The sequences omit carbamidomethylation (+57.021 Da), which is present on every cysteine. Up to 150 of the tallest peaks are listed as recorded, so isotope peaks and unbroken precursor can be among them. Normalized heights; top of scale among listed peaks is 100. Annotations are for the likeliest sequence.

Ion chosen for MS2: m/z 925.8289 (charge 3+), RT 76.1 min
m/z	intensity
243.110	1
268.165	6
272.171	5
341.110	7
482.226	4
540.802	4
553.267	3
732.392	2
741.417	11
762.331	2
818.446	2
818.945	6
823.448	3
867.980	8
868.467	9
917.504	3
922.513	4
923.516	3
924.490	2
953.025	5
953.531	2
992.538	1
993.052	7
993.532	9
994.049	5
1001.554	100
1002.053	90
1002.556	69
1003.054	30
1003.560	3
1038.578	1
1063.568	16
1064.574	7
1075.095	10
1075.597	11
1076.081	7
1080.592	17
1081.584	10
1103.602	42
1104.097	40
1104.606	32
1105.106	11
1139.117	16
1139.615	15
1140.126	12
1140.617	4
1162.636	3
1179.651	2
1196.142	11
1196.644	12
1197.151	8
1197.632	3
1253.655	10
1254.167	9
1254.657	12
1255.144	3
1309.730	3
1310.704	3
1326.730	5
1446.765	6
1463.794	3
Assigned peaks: int(NAG) 243.110, int(PAV) 268.165, y2 272.171, b5-NH3 482.226, y9 2+ 540.802, b6-NH3 553.267, y12 2+ 732.392, y6 741.417, y14 2+ 818.446, y15 2+ 867.980, y16 2+ 917.504, y17 2+ 953.025, y17 2+ isotope 953.531, y18-H2O 2+ 992.538, y18-NH3 2+ 993.052, y18 2+ 1001.554, y18 2+ isotope 1002.053, y18 2+ 2nd isotope 1002.556, y18 2+ 3rd isotope 1003.054, y9-NH3 1063.568, y9-NH3 isotope 1064.574, y19 2+ 1075.095, y19 2+ isotope 1075.597, y9 1080.592, y20 2+ 1103.602, y20 2+ isotope 1104.097, y20 2+ 2nd isotope 1104.606, y20 2+ 3rd isotope 1105.106, y21 2+ 1139.117, y21 2+ isotope 1139.615, y21 2+ 2nd isotope 1140.126, y10-NH3 1162.636, y10 1179.651, y22 2+ 1196.142, y22 2+ isotope 1196.644, y22 2+ 2nd isotope 1197.151, y23 2+ 1253.655, y23 2+ isotope 1254.167, y11 1326.730, y12-NH3 1446.765, y12 1463.794
Candidate sequences:
1. GVLDNAGFPAVVTAHFVPIEGQQRPR (confidence 0.99)
PTMs: none; Monoisotopic mass: 2774.4616 Da; Mass error: +1.2 ppm; Share of listed intensity explained: 87%; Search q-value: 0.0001; Protein: Trafficking protein particle complex subunit (TRAPPC5, Q9FGU1); Protein's organism: Arabidopsis thaliana; Stretches of unproven order: G1-L3, T13-A14, P18-E20, G21-R24, P25-R26

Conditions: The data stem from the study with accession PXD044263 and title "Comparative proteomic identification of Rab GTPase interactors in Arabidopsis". Material from Arabidopsis thaliana was analysed. Recorded for this sample: strain: Col-0; material: roots; treatment: naphthyl acetic acid; dose: 5 µM; time: 3 days after treatment (17 days growth); medium: 0.3x Murashige and Skoog, 1% sucrose, liquid; extract: anti-GFP co-immunoprecipitation of crosslinked microsomes. The peptides come from proteins digested with trypsin. Data were collected on Q Exactive.